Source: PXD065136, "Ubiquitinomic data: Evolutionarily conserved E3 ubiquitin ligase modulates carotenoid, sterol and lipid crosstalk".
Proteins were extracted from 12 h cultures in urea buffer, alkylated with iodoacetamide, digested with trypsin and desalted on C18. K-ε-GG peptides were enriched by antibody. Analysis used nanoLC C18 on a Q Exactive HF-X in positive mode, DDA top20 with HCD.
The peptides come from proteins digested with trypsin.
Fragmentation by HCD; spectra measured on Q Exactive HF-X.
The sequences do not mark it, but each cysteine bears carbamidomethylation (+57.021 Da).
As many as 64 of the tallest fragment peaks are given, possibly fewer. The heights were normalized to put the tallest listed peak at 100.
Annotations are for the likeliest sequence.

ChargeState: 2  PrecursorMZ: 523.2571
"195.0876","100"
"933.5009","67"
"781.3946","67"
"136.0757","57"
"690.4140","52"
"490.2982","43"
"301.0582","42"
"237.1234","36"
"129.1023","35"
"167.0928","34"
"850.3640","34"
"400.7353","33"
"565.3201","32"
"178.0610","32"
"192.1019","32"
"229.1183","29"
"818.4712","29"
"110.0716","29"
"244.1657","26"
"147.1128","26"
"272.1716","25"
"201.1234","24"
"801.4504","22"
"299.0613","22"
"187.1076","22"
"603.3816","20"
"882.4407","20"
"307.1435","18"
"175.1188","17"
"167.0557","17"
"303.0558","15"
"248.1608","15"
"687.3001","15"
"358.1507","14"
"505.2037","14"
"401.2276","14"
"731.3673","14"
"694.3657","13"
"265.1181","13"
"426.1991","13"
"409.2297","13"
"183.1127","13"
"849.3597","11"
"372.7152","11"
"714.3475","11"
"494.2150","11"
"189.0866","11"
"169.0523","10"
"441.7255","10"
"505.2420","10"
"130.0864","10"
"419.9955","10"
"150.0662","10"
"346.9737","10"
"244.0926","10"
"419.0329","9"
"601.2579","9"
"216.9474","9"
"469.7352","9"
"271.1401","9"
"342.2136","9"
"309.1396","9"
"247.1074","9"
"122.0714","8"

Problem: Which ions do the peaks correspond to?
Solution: 110.0716 imm. H | 136.0757 imm. Y | 175.1188 y1 | 237.1234 a2 | 247.1074 b2-H2O | 265.1181 b2 | 272.1716 y2 | 409.2297 y3 | 441.7255 y8(2+) | 565.3201 y5 | 694.3657 y6 | 781.3946 y7 | 882.4407 y8

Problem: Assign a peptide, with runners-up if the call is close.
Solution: YTSEGVHPR
How sure: confident, 99%

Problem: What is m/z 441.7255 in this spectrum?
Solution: That's y8(2+) at m/z 441.7255, in other words the last 8 residues (TSEGVHPR), charge 2+.

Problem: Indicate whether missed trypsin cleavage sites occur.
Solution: No.

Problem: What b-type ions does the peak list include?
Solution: b2.